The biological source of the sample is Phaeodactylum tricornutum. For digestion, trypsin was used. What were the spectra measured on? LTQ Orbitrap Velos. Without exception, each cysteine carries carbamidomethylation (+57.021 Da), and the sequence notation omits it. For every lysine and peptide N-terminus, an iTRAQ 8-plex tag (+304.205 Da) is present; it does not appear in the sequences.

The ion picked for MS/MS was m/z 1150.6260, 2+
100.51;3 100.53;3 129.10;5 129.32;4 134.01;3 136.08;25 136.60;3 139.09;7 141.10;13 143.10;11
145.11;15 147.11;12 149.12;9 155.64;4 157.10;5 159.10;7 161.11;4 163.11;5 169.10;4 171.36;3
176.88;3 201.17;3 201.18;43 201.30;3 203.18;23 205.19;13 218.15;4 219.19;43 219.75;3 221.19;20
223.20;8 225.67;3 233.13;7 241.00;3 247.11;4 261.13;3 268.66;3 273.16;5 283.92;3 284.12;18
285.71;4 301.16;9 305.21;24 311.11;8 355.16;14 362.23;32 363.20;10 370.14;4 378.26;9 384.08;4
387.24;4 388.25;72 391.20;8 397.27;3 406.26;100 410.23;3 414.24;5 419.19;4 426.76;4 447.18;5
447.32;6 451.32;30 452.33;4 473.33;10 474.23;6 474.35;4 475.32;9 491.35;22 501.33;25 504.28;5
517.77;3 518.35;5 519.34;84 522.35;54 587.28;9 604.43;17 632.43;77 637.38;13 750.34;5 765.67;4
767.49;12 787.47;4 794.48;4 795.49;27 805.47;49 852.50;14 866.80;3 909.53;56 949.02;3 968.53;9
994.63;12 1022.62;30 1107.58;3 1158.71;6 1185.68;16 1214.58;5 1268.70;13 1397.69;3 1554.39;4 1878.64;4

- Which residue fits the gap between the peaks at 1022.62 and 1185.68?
  gap=163.06; residue=tyrosine (Y); residue mass=163.06

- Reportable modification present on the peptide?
  Yes. Modification(s): oxidation on M9.

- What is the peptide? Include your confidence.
  TILYGGIYM[Oxidation]YPADAK
Reliability: 99%

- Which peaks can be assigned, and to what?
  136.08 immonium Y | 141.10 int PA-CO | 169.10 int PA | 284.12 int PAD | 305.21 intact tag | 311.11 int YM[Oxidation] | 355.16 int PADA | 378.26 a1 | 391.20 int LYGG | 406.26 b1 | 447.18 int YPAD | 451.32 y1 | 491.35 a2 | 501.33 b2-H2O | 519.34 b2 | 522.35 y2 | 604.43 a3 | 632.43 b3 | 637.38 y3 | 767.49 a4 | 795.49 b4 | 805.47 y5 | 852.50 b5 | 909.53 b6 | 968.53 y6 | 1022.62 b7 | 1185.68 b8